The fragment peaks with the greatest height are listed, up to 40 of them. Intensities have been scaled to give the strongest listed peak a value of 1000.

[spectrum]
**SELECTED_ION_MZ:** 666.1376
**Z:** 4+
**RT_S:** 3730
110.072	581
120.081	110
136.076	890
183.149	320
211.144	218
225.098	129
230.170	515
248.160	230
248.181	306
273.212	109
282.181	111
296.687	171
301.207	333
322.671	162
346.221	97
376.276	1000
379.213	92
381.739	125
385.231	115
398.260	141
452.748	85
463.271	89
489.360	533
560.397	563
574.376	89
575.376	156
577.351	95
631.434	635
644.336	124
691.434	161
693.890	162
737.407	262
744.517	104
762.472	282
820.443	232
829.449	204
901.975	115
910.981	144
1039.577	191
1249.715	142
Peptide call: [TMT6plex]-APPPVAYNPIHSPSYPLAAIK[TMT6plex]
Assignment confidence: 0.99
Modifications: a TMT 6/10/11-plex tag on the N-terminus and a TMT 6/10/11-plex tag on K21; Chemical formula: C121[13C]8H199N27[15N]2O31; Share of listed intensity explained: 80%; Bond coverage: 15 of 20; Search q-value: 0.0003; Species: Mus musculus; Precursor neutral mass: 2660.521 Da; Residues whose order the peaks leave open: P3-V5, Y7-N8, P9-I10, P13-S14
Ions assigned:
y1	376.28
Imm-Y	136.08
y4	631.43
Imm-H	110.07
y3	560.40
y2	489.36
tag ion	230.17
b1	301.21
int. PI-CO	183.15
b6	762.47
b12(2+)	737.41
b14-H2O(2+)	820.44
int. PI	211.14
b14(2+)	829.45
b8	1039.58
b11(2+)	693.89
b5	691.43
b15(2+)	910.98
b10	1249.72
b2	398.26
int. HS	225.10
b15-H2O(2+)	901.98
int. PLA	282.18
a1	273.21
y5	744.52

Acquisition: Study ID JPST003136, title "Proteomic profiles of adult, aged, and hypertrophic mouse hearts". This sample is of Mus musculus origin. Left ventricles homogenized and sonicated, trypsin digested, TMT 10-plex labelled, high-pH reversed-phase fractionated; nanoLC on Easy-nLC, 120 min gradient, Q-Exactive HF DDA top 15. Experimental condition: strain: C57BL/6J; material: heart left ventricle. Proteins were digested with trypsin. The fragments were produced by HCD.